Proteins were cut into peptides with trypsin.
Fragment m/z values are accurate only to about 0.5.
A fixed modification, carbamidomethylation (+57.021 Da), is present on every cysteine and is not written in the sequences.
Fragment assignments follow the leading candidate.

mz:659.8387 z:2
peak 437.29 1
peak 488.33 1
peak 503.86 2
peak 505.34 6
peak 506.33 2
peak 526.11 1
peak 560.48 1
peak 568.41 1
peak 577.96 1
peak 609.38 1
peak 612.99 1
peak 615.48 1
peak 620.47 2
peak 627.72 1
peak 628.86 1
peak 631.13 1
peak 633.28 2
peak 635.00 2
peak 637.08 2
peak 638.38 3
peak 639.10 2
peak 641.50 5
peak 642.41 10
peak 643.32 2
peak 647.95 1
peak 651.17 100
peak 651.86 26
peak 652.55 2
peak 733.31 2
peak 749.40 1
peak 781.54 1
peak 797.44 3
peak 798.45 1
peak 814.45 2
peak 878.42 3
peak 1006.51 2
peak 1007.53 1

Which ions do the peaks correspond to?
505.34 = y4 | 878.42 = y7 | 1006.51 = y8 | 814.45 = b7 | 797.44 = b7-NH3 | 651.17 = prec-H2O^2 | 506.33 = y4+i | 798.45 = b7-NH3+i | 1007.53 = y8+i

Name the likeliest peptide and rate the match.
QAIKEEDMQVK
Assignment confidence: near certain

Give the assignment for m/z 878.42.
The annotation at m/z 878.42 is y7, which stands for the last 7 residues (EEDMQVK), charge 1+.

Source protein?
Band 7 domain-containing protein (A0A8W8L6N7), residues 257 to 267 (shared; other genes: 1).